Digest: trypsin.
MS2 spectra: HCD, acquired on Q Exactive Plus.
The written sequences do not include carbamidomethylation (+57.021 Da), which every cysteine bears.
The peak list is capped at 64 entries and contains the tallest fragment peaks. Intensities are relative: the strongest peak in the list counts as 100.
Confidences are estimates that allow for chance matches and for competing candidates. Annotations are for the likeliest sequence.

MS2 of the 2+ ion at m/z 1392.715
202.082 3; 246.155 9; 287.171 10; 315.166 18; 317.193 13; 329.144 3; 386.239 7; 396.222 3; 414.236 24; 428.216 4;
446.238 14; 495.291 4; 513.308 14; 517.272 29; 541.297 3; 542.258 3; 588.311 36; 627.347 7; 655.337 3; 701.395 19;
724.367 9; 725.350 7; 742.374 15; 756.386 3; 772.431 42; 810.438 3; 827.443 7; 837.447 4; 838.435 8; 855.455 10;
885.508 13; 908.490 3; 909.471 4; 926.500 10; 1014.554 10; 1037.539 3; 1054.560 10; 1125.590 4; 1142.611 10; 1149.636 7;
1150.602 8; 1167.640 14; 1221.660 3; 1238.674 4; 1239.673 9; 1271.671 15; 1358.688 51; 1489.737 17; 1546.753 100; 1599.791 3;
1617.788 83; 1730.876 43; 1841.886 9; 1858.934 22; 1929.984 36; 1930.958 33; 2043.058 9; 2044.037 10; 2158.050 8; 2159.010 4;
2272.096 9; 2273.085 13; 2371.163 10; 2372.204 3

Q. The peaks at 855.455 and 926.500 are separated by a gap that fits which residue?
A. That is a gap of 71.045, so it matches alanine (A) (residue mass 71.037).

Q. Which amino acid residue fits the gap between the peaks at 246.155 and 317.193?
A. Spacing 71.038 -> alanine (A), residue mass 71.037.

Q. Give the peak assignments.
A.
- y2 +AR, 246.155
- y3 +A, 317.193
- y4 +E, 446.238
- y5 +A, 517.272
- y6 +A, 588.311
- y7 +L, 701.395
- y8 +A, 772.431
- y9 +I, 885.508
- y10 +E, 1014.554
- y11 +Q, 1142.611
- y12 +E, 1271.671
- y13 +S, 1358.688
- y14 +M, 1489.737
- y15 +G, 1546.753
- y16 +A, 1617.788
- y17 +L, 1730.876
- y18 +Q, 1858.934
- y19 +A, 1929.984
- y20 +I, 2043.058
- y21 +D, 2158.050
- y22 +N, 2272.096
- y23 +V, 2371.163
- b3 +SGG, 202.082
- b4 +L, 315.166
- b5 +V, 414.236
- b6 +V, 513.308
- b7 +N, 627.347
- b8 +D, 742.374
- b9 +I, 855.455
- b10 +A, 926.500
- b11 +Q, 1054.560
- b12 +L, 1167.640
- b13 +A, 1238.674
- y11-NH3, 1125.590
- y16-H2O, 1599.791
- y18-NH3, 1841.886
- b5-H2O, 396.222
- b6-H2O, 495.291
- b8-H2O, 724.367
- b8-NH3, 725.350
- b9-H2O, 837.447
- b9-NH3, 838.435
- b10-H2O, 908.490
- b10-NH3, 909.471
- b11-NH3, 1037.539
- b12-H2O, 1149.636
- b12-NH3, 1150.602
- b13-NH3, 1221.660
- a4, 287.171
- a5, 386.239
- int(VND), 329.144
- int(VVND), 428.216
- y22+i, 2273.085

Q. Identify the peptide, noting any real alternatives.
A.
1. SGGLVVNDIAQLAGMSEQEIALAAEAAR, probability 99%

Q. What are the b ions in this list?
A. b3, b4, b5, b6, b7, b8, b9, b10, b11, b12 and b13.

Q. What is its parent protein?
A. Dipeptidyl carboxypeptidase (dcp, P24171), residues 182 to 209.

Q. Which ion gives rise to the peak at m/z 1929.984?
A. Identity of m/z 1929.984: y19 - the last 19 residues (AQLAGMSEQEIALAAEAAR), charge 1+.